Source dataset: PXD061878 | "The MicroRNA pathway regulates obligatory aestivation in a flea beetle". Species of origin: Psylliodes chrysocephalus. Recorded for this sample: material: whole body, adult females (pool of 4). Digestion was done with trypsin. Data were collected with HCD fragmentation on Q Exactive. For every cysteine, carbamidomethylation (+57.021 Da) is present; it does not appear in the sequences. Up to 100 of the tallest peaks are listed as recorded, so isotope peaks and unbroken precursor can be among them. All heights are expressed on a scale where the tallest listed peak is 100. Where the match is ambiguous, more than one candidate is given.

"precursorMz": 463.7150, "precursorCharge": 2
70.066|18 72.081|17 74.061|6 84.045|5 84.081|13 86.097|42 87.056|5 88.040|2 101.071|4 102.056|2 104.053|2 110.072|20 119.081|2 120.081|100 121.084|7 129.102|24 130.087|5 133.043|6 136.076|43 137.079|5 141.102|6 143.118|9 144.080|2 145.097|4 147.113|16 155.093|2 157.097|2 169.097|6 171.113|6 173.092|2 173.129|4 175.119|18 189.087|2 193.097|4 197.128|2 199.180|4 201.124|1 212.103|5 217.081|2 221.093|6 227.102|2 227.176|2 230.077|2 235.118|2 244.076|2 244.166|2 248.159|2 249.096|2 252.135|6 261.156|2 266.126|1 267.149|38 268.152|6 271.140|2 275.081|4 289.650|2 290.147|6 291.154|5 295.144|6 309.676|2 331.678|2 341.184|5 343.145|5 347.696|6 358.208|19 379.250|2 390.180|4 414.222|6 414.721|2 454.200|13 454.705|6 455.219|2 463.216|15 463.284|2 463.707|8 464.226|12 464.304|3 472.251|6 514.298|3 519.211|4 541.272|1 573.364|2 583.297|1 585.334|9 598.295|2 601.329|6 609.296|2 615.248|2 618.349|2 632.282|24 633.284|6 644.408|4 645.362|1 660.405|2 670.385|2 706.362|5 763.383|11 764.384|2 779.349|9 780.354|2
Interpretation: FFCNPNK
Confidence: near certain, 99%
PTMs: only the fixed ones
Molecular formula: C42H59N11O11S
Calculated monoisotopic mass: 925.4116 Da
Precursor mass error: +4.1 ppm
Matched intensity: 43%
Precursor neutral mass: 925.415 Da
Residues whose order the peaks leave open: none
Peaks accounted for: immonium P 70.066; immonium K-NH3 84.081; immonium N 87.056; immonium F 120.081; immonium F isotope 121.084; y1-H2O 129.102; y1-NH3 130.087; immonium C(cam) 133.043; y1 147.113; y2 261.156; a2 267.149; a2 isotope 268.152; b2 295.144; y3-NH3 341.184; y3 358.208; y6++ 390.180; y4 472.251; y5 632.282; y5 isotope 633.284; y6 779.349; y6 isotope 780.354